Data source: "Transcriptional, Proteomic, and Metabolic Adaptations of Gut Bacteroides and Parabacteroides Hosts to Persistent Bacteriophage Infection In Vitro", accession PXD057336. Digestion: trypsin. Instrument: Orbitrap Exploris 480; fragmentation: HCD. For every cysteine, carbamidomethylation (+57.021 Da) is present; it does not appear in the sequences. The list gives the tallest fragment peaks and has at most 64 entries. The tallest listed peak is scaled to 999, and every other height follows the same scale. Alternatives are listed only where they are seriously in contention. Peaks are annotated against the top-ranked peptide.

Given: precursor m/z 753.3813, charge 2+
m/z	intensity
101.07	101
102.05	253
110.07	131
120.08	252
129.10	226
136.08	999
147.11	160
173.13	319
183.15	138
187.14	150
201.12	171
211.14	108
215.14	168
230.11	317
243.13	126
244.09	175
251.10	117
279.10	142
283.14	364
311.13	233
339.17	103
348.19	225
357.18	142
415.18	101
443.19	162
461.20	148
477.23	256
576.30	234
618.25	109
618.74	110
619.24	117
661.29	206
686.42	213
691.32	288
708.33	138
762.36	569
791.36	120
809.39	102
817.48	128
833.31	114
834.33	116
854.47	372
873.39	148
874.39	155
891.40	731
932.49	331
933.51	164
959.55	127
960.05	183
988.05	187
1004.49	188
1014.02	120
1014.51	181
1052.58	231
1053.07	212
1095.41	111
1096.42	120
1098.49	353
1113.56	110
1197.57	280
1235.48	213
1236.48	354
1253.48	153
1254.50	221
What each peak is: 136.08 (imm(Y)), 932.49 (y10), 129.10 (y1-H2O), 686.42 (y8), 201.12 (y2-NH3), 443.19 (b4-H2O), 147.11 (y1), 461.20 (b4), 101.07 (imm(Q))
Peptide call: [-17.0265]-QVYSLDMGALVAGAK
Conf.: high
Close rivals: none in contention
PTMs: cyclisation to pyroglutamate on the N-terminus
Calculated monoisotopic mass: 1504.7596 Da
Backbone bonds with an ion: 4 of 14
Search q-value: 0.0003
Probably mixed in: YDTMHGQFDGTIEADVENSK (3+, m/z 753.00): 279.10 (b2), 348.19 (y3), 477.23 (y4), 691.32 (y6), 762.36 (y7), 891.40 (y8), 1004.49 (y9), 1253.48 (b11)